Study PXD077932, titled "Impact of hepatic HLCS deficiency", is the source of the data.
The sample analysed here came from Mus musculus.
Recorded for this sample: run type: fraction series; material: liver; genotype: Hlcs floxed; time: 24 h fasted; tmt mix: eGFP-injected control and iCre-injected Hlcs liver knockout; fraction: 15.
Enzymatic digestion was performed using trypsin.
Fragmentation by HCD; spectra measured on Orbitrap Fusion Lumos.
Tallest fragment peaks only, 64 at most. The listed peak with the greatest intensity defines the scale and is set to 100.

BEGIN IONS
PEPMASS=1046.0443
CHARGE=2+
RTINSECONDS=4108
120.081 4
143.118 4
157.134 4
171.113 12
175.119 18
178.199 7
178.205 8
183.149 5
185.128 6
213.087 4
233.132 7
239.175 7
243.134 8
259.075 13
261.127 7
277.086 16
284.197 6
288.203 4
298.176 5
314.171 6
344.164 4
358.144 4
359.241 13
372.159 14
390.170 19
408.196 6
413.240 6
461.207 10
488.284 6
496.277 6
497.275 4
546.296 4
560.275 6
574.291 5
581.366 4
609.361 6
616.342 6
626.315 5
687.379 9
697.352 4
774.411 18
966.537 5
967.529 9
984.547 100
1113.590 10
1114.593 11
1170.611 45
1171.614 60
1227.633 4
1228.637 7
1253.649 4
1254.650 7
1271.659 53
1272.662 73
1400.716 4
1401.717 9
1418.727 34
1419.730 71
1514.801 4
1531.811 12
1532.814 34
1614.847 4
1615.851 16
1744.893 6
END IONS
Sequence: VALEM(+15.99)LFTGEPISAQEALR, high
PTMs: oxidation on M5
Formula: C92H151N23O30S
Calculated mass: 2090.0718 Da
Error: +1.1 ppm
Intensity explained: 76%
Cleavages seen: 16 of 18
Source protein: Enoyl-CoA hydratase domain-containing protein 3, mitochondrial (Echdc3, Q9D7J9)
Residues: 198-216
Organism: Mus musculus
Order taken from the database: V1-A2, P11-I12
What each peak is:
984.55 y9
1272.66 y12 isotope
1171.61 y11 isotope
1271.66 y12
1170.61 y11
1418.73 y13
390.17 int. LEM(+15.99)
774.41 y7
175.12 y1
277.09 int. EM(+15.99)
372.16 int. LEM(+15.99)-H2O
359.24 y3
259.08 int. EM(+15.99)-H2O
171.11 b2
1531.81 y14
1114.59 y10 isotope
461.21 int. ALEM(+15.99)
1113.59 y10
967.53 y9-NH3
687.38 y6
243.13 int. LE
233.13 int. M(+15.99)L-CO
261.13 int. M(+15.99)L
284.20 b3
314.17 int. ALE
413.24 b4
496.28 b5-CH4SO
609.36 b6-CH4SO
408.20 int. M(+15.99)LF
488.28 y4
185.13 int. AL
560.28 b5
616.34 y5
626.32 int. PISAQE
298.18 int. PIS
966.54 y9-H2O
143.12 a2
1614.85 y15-CH4SO
497.28 int. PISAQ
157.13 int. AL-CO
120.08 imm. F
1253.65 y12-H2O
288.20 y2
1400.72 y13-H2O